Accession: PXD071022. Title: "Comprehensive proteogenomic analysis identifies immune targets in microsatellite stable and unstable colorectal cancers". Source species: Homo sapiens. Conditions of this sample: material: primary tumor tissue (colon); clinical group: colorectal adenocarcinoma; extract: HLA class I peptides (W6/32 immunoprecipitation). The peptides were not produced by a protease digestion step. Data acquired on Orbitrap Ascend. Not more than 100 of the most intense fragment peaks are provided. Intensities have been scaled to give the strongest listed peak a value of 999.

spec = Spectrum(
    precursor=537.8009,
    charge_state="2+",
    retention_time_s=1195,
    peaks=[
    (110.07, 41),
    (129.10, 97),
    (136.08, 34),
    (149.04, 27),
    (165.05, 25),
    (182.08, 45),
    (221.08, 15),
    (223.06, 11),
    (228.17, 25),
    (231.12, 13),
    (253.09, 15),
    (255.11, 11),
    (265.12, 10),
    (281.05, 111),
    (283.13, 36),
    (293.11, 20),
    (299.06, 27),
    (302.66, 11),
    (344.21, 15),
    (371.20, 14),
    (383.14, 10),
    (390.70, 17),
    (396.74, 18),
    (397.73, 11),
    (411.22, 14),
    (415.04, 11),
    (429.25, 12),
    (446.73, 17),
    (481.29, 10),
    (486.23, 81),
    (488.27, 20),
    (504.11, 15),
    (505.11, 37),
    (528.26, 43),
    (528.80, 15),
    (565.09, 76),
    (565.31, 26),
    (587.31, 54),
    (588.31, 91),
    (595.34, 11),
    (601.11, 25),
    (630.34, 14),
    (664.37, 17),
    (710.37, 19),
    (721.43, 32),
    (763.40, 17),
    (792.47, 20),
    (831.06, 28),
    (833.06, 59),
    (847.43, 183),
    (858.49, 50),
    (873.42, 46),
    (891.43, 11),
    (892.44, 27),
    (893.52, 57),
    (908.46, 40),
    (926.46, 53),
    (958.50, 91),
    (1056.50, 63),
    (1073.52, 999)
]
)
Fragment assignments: y1 +Y (182.08), y2 +T (283.13), y3 +K (411.22), y5 +AL (595.34), y6 +D (710.37), y7 +H (847.43), y8 2+ +K (488.27), b2 +VK (228.17), b6 (664.37), b7 +K (792.47), b7 2+ (396.74), b8 +T (893.52), y2-H2O (265.12), y8-NH3 (958.50), precursor-H2O 2+ (528.80), H immonium (110.07), Y immonium (136.08)
Sequence: VKHDALKTY 99%
Mods: none
Molecular formula: C49H79N13O14
Monoisotopic mass: 1073.5869 Da
Precursor error: +0.3 ppm
Share of listed intensity explained: 22%
Bonds covered: 7 of 8
Taxon: Homo sapiens
Observed mass: 1073.587 Da
Order not fixed by the main ion series: A5-L6